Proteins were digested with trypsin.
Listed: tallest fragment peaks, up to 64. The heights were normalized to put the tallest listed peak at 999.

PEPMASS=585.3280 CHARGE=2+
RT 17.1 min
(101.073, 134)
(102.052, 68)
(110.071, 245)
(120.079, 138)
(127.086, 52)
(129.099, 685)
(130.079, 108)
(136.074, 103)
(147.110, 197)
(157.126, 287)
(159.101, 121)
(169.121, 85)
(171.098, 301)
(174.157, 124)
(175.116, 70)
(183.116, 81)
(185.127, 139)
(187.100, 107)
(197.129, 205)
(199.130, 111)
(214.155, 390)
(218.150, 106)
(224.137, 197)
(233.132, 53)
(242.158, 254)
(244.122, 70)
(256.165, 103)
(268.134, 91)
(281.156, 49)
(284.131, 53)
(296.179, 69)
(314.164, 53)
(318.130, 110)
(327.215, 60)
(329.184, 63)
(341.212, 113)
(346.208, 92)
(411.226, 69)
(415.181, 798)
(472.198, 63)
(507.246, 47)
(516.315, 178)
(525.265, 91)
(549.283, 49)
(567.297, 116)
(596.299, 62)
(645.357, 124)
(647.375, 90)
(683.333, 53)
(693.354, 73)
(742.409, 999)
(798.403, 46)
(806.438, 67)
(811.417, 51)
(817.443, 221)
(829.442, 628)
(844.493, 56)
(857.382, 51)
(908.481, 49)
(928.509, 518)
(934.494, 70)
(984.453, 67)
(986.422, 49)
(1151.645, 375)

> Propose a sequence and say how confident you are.
QLVSPEGLQAK (0.99)

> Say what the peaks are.
214.155	a2
218.150	y2
224.137	b2-18
329.184	y3-17
346.208	y3
411.226	b4-17
516.315	y5
525.265	int PEGLQ
645.357	y6
693.354	b7-18
742.409	y7
806.438	b8-18
829.442	y8
928.509	y9
934.494	b9-18

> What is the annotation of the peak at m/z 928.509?
m/z 928.509 represents y9, namely the last 9 residues (VSPEGLQAK), charge 1+.